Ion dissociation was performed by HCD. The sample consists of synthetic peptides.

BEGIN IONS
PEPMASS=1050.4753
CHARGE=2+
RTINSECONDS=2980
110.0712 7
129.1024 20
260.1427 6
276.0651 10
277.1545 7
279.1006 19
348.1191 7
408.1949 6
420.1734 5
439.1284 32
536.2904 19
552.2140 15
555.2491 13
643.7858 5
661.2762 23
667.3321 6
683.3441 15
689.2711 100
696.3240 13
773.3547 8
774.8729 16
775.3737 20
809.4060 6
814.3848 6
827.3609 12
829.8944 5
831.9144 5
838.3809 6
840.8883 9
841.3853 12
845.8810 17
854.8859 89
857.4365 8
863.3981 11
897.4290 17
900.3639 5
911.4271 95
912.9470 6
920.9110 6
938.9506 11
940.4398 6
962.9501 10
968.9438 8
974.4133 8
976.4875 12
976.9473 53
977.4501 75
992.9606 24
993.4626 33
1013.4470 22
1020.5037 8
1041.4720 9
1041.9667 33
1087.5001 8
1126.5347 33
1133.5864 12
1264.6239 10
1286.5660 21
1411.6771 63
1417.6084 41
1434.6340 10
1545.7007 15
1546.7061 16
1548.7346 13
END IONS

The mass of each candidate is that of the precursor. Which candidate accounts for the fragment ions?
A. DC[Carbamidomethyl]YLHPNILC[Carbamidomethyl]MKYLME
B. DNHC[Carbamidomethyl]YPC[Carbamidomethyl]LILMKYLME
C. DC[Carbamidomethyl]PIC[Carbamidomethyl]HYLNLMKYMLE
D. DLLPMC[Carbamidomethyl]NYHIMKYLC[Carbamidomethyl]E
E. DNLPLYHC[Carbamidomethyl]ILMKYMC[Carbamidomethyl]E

A = DC[Carbamidomethyl]YLHPNILC[Carbamidomethyl]MKYLME. Counting the matched b and y ions gives 26 for A, 13 for B, 13 for C, 2 for D and 7 for E.

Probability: 0.99
Assignments: imm(H) = 110.0712; internal MK = 260.1427; b2 = 276.0651; internal YL = 277.1545; y2 = 279.1006; internal YLM = 408.1949; internal C[Carbamidomethyl]MK = 420.1734; b3 = 439.1284; internal MKYL = 536.2904; b4 = 552.2140; y4 = 555.2491; b10^2 = 643.7858; a5 = 661.2762; y5 = 683.3441; b5 = 689.2711; b12^2 = 773.3547; y12^2 = 774.8729; y12^2 isotope = 775.3737; y6 = 814.3848; b13-H2O^2 = 845.8810; b13^2 = 854.8859; b7 = 900.3639; b14^2 = 911.4271; y14^2 = 912.9470; y7 = 974.4133; b15^2 = 976.9473; b15^2 isotope = 977.4501; y15^2 = 992.9606; y15^2 isotope = 993.4626; b8 = 1013.4470; parent-H2O^2 = 1041.4720; parent-NH3^2 = 1041.9667; y8 = 1087.5001; b9 = 1126.5347; b10 = 1286.5660; y11 = 1411.6771; b11 = 1417.6084; b12 = 1545.7007; b12 isotope = 1546.7061; y12 = 1548.7346